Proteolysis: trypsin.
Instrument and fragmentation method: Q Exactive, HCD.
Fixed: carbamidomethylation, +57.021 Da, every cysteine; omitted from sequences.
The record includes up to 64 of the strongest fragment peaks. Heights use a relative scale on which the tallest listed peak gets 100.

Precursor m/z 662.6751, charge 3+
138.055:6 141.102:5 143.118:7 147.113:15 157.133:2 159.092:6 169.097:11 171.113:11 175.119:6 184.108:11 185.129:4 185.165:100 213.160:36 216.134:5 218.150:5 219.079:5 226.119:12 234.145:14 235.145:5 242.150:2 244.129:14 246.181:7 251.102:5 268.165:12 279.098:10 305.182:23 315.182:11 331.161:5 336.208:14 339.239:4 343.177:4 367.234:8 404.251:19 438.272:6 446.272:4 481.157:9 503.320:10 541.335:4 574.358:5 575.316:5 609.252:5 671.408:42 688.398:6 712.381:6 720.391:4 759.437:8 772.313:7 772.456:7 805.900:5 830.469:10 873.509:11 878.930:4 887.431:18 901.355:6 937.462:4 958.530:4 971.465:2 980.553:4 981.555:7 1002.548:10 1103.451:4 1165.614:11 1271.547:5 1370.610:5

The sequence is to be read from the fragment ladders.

A neutral mass of 1985.003 Da follows from the precursor at m/z 662.6751 with charge 3+.

In the y series, reading runs from the C-terminus and begins at water plus a proton (19.018):
y1 147.113: +128.095 = K
y2 234.145: +87.032 = S
y3 305.182: +71.037 = A
y4 404.251: +99.069 = V
y5 503.320: +99.069 = V
y6 574.358: +71.038 = A
y7 671.408: +97.050 = P
y8 772.456: +101.048 = T
y9 873.509: +101.053 = T
y10 1002.548: +129.039 = E
y11 1165.614: +163.066 = Y
How far from the last y ion to MH+? 820.40 = residues left unassigned

These steps get as far as [gap 820.40]YETTPAVVASK, leaving the gaps open.

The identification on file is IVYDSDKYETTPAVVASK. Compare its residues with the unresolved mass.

820.40: IVYDSDK, 820.397 by calculation
The whole peptide comes to 1984.999 Da, against 1985.003 measured.

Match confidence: very strong
Assigned peaks: internal PA-CO = 141.102 | internal AV-CO = 143.118 | y1 = 147.113 | internal PA = 169.097 | internal AV = 171.113 | a2 = 185.165 | b2 = 213.160 | y2-H2O = 216.134 | y2 = 234.145 | internal DK = 244.129 | internal YD-CO = 251.102 | internal PAV = 268.165 | internal YD = 279.098 | y3 = 305.182 | internal SDK = 331.161 | y7++ = 336.208 | internal PAVV = 367.234 | y4 = 404.251 | internal PAVVA = 438.272 | internal YDSD = 481.157 | y5 = 503.320 | y6 = 574.358 | y7 = 671.408 | y8 = 772.456 | y15++ = 805.900 | y9 = 873.509 | y16++ = 887.431 | y10 = 1002.548 | y11 = 1165.614